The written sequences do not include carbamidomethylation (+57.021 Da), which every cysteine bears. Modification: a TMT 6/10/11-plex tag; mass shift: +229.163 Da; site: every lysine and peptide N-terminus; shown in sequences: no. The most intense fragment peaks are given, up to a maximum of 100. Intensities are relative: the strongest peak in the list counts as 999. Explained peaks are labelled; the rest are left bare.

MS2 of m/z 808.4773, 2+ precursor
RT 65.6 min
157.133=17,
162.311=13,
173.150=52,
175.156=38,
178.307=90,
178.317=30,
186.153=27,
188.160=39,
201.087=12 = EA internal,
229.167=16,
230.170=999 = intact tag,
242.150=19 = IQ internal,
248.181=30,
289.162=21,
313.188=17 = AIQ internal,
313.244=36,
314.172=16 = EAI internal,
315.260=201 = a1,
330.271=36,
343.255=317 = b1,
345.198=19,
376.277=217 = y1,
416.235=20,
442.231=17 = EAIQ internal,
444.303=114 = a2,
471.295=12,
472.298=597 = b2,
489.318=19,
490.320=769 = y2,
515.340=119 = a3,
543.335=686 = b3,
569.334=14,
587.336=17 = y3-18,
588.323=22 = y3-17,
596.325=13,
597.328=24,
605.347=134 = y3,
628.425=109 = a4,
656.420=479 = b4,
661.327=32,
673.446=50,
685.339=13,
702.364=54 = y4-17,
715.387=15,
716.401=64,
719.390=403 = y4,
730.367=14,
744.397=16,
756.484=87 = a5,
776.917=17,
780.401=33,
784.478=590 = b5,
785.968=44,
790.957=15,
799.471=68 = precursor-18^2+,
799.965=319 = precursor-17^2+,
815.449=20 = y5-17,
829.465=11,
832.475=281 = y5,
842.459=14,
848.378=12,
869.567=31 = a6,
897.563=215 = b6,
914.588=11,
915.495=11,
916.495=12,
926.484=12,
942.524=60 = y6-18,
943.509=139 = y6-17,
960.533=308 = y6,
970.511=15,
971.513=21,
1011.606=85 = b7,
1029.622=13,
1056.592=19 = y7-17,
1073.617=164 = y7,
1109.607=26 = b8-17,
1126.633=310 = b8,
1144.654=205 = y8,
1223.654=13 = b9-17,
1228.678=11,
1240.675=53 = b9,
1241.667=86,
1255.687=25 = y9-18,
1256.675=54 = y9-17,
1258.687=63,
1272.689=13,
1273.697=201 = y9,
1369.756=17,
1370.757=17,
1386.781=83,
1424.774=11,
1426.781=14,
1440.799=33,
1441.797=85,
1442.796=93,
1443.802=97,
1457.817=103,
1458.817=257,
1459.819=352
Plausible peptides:
#1 LEAIQINDNK 0.99
Mods: only the fixed ones
Matched intensity: 79%
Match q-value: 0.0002

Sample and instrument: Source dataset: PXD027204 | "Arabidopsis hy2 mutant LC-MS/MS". The sample under study is from Arabidopsis thaliana. Sample details: strain: Col-4; material: seedlings; genotype: wild type; medium: half-strength Murashige and Skoog, 1% sucrose, agar; fraction: 5. For digestion, trypsin was used. Fragmentation by HCD; spectra measured on Orbitrap Fusion Lumos.